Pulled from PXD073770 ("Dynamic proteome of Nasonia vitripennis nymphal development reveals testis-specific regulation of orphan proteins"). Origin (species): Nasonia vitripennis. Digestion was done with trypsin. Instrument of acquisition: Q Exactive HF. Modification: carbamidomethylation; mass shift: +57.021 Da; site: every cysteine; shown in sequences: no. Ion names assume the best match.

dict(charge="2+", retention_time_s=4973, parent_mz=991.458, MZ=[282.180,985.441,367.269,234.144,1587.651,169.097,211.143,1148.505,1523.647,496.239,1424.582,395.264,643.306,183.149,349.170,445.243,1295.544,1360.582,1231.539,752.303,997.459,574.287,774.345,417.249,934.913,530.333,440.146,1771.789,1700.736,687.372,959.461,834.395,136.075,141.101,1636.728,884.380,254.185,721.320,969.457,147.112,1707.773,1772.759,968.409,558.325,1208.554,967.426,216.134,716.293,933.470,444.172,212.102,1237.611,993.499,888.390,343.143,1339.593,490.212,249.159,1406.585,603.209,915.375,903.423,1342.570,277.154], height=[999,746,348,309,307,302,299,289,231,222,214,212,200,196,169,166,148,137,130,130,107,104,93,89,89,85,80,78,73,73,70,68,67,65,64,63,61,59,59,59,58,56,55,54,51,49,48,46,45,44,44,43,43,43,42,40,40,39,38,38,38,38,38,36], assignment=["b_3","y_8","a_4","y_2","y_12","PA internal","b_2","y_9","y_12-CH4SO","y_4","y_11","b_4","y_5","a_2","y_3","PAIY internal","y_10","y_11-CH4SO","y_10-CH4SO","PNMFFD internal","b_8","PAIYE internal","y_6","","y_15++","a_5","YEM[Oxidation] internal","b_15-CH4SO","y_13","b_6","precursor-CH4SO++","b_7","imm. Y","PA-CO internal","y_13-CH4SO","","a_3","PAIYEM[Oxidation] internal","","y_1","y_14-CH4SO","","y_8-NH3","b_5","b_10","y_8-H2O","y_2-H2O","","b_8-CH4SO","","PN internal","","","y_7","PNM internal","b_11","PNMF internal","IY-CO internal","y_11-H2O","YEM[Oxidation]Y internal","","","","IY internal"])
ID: LPAIYEM[Oxidation]YPNMFFDSK
Est. probability: 0.99
Calculated monoisotopic mass: 1980.9002 Da | Source protein: Uncharacterized protein (A0A7M7TCF4) | Location: 167-182 | Taxon: Nasonia vitripennis | Precursor neutral mass: 1980.901 Da | Order taken from the database: none